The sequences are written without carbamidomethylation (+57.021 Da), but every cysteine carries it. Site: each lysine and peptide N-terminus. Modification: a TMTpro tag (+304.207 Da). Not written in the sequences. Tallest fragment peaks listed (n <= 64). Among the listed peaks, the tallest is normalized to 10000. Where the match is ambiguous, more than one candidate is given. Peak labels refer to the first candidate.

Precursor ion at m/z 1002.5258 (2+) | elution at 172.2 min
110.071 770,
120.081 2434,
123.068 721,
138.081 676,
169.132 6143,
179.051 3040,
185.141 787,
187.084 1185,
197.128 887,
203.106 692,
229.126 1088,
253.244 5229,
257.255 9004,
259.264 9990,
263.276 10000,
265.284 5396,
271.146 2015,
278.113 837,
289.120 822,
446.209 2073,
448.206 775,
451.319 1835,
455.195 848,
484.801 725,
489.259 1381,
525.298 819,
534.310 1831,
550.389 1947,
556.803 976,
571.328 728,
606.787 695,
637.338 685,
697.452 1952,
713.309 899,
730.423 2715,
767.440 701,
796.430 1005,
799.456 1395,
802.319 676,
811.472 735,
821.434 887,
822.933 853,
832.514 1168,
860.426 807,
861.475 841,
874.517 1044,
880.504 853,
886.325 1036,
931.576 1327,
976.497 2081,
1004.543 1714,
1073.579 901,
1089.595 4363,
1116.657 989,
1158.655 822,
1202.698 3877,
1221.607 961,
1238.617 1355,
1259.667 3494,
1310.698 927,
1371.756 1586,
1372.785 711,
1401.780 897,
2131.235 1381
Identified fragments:
y1 +C 179.051
y4 +PVA 446.209
b3 +SAA 534.310
b6 +PVM 861.475
b7 +D 976.497
b8 +L 1089.595
b9 +L 1202.698
b11 +GL 1372.785
Putative peptide: SAAPVMDLLGLDAPVAC 99%
Molecular formula: C81[13C]7H147N19[15N]2O27S2; Theoretical neutral mass: 2003.0392 Da; Mass error: -1.1 ppm; Explained intensity: 15%; Bond coverage: 8 of 16; Measured neutral mass: 2003.037 Da; Order taken from the database: S1-A3, P4-M6, G10-L11, D12-A13, P14-A16

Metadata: Species of origin: Cricetulus griseus. Sample conditions: run type: fraction series; strain: CHO-K1 GS; material: cells; extract: tryptic peptides, high pH reversed-phase fraction; fraction: fraction 3. Digested with trypsin. The experiment used timsTOF Pro as its mass spectrometer.